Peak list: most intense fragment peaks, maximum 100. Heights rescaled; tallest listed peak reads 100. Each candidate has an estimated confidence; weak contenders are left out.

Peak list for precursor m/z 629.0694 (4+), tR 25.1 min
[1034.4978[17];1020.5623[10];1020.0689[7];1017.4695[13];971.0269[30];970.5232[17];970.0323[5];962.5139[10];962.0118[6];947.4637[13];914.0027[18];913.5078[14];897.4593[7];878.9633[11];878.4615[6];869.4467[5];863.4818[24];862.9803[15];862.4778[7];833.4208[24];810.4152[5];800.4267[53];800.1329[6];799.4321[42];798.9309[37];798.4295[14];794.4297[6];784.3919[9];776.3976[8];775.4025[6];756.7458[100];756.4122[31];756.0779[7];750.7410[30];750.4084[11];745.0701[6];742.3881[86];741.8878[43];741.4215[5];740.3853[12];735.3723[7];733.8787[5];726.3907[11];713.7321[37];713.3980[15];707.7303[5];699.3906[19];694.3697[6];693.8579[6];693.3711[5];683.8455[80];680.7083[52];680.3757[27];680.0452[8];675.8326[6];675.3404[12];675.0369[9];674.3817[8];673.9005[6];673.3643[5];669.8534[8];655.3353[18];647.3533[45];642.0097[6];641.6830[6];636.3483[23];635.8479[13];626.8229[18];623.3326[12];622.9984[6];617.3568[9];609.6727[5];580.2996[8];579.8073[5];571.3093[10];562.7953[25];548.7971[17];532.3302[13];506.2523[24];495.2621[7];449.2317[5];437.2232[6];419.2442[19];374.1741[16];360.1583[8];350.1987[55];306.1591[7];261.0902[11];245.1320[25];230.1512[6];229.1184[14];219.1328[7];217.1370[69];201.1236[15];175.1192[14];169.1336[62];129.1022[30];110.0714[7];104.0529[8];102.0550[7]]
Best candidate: VRTTTNHSGGIQGGISNGEDILMR
Confidence: 99%
Chemical formula: C102H173N35O37S; Mass error: +1.3 ppm; Matched intensity: 23%; Backbone bonds with an ion: 17 of 23; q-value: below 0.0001; Protein match: Chorismate synthase (aroC, B2UNJ5); Organism: Akkermansia muciniphila; Measured neutral mass: 2512.248 Da; Residues whose order the peaks leave open: V1-N6
What each peak is:
mz,ion
102.0550,imm. E
104.0529,imm. M
110.0714,imm. H
175.1192,y1+
306.1591,y2+
419.2442,y3+
437.2232,b13+++
449.2317,b8++
506.2523,b10++
532.3302,y4+
562.7953,b11++
626.8229,b12++
647.3533,y5+
655.3353,b13++
673.3643,b6+
683.8455,b14++
740.3853,b15++
776.3976,y6+
810.4152,b7+
833.4208,y7+
897.4593,b8+
947.4637,y8+
1017.4695,y9-NH3+
1034.4978,y9+

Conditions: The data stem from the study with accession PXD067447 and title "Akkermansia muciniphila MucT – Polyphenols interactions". Material from Akkermansia muciniphila ATCC BAA-835 was analysed. Experimental condition: strain: MucT (ATCC BAA-835); material: cells; medium: basal medium; treatment: vehicle control; time: 21 h. Cleavage enzyme: trypsin. MS2 spectra: HCD, acquired on Orbitrap Exploris 480.